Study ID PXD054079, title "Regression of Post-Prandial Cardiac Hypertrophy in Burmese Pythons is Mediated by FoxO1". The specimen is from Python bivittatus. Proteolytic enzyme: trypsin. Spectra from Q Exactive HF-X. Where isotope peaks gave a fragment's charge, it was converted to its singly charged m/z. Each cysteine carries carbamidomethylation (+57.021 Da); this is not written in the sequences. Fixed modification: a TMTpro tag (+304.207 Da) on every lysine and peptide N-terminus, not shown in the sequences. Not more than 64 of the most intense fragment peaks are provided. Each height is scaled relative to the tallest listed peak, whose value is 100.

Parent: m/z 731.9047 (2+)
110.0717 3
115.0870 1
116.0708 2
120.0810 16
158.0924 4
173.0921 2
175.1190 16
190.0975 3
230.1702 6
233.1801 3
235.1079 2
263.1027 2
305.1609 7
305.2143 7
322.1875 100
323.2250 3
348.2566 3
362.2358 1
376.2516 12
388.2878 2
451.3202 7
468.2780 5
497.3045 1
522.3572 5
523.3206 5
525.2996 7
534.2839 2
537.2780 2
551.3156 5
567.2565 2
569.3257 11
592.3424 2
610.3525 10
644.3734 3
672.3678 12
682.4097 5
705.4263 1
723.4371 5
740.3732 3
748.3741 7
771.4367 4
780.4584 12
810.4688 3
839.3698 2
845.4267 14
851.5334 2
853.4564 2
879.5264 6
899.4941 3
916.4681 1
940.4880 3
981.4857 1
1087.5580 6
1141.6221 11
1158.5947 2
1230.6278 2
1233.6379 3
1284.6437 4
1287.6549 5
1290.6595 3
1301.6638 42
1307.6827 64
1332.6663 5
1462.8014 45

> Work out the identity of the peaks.
175.1190 is y1 | 322.1875 is y2 | 740.3732 is y6 | 853.4564 is y7 | 940.4880 is y8 | 1087.5580 is y9 | 376.2516 is b1 | 523.3206 is b2 | 610.3525 is b3 | 723.4371 is b4 | 780.4584 is b5 | 879.5264 is b6 | 1141.6221 is b8 | 158.0924 is y1-NH3 | 305.1609 is y2-NH3 | 567.2565 is y4-NH3 | 592.3424 is b3-H2O | 705.4263 is b4-H2O | 348.2566 is a1 | 851.5334 is a6 | 1462.8014 is prec | 235.1079 is FS internal | 263.1027 is FD internal | 120.0810 is imm. F | 305.2143 is cleaved tag

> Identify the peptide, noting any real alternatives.
AFSIGVFDFR
Confidence: confident, 99%

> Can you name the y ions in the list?
y1, y2, y6, y7, y8 and y9.

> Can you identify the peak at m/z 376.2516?
m/z 376.2516 corresponds to b1, i.e. the first residue (A), charge 1+.